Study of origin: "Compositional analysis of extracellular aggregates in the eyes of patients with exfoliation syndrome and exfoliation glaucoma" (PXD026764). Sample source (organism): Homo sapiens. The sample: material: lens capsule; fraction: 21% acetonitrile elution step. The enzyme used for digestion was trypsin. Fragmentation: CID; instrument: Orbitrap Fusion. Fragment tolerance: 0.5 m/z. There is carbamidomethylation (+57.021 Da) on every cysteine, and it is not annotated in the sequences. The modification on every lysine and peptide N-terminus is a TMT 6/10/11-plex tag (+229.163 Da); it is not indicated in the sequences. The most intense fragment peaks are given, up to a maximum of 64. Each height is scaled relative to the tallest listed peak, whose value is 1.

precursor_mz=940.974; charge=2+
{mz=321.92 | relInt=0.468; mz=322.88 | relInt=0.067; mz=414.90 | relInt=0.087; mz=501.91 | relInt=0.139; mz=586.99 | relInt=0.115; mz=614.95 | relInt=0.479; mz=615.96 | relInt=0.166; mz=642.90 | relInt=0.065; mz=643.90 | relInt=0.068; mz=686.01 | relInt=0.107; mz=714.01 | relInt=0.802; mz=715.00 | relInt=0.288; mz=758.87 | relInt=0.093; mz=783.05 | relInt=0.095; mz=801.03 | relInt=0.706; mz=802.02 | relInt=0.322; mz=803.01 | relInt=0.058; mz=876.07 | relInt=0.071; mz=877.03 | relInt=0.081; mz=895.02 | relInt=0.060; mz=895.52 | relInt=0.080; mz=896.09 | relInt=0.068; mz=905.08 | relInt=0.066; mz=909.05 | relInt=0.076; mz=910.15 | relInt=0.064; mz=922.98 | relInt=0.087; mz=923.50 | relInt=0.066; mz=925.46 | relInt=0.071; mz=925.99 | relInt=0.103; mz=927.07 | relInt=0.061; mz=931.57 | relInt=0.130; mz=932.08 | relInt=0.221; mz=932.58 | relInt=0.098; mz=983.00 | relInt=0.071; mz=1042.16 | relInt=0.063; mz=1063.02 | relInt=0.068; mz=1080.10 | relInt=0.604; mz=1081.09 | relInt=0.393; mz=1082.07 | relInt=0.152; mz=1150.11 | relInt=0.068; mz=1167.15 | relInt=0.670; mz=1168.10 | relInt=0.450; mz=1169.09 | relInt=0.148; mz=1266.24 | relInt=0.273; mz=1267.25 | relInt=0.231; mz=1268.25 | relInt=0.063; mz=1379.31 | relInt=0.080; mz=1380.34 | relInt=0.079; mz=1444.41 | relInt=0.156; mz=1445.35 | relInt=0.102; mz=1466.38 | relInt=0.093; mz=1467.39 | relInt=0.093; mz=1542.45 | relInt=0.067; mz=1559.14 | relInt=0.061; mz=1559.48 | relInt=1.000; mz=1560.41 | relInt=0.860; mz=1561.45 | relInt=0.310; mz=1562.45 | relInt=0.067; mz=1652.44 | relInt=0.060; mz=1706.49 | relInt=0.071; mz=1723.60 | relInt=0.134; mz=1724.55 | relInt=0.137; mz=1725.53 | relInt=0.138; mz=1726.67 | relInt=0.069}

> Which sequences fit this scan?
GQSLVSPGSCLEDFR (very strong)

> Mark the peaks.
321.92 y2; 925.99 y7; 983.00 y8; 1080.10 y9; 1167.15 y10; 1266.24 y11; 1379.31 y12; 1466.38 y13; 414.90 b2; 501.91 b3; 614.95 b4; 714.01 b5; 801.03 b6; 1042.16 b9; 1444.41 b12; 1559.48 b13; 1706.49 b14; 909.05 y7-NH3; 1063.02 y9-NH3; 1150.11 y10-NH3; 783.05 b6-H2O; 1542.45 b13-NH3; 586.99 a4; 686.01 a5; 931.57 p-H2O^2; 615.96 b4 isotope; 715.00 b5 isotope; 802.02 b6 isotope; 927.07 y7 isotope; 1081.09 y9 isotope; 1168.10 y10 isotope; 1267.25 y11 isotope; 1380.34 y12 isotope; 1445.35 b12 isotope; 1467.39 y13 isotope; 1560.41 b13 isotope

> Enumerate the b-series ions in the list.
b2, b3, b4, b5, b6, b9, b12, b13 and b14.

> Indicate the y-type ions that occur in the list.
y2, y7, y8, y9, y10, y11, y12 and y13.

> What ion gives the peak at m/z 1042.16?
mz=1042.16; ion=b9; description=the first 9 residues (GQSLVSPGS), charge 1+

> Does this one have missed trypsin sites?
Zero.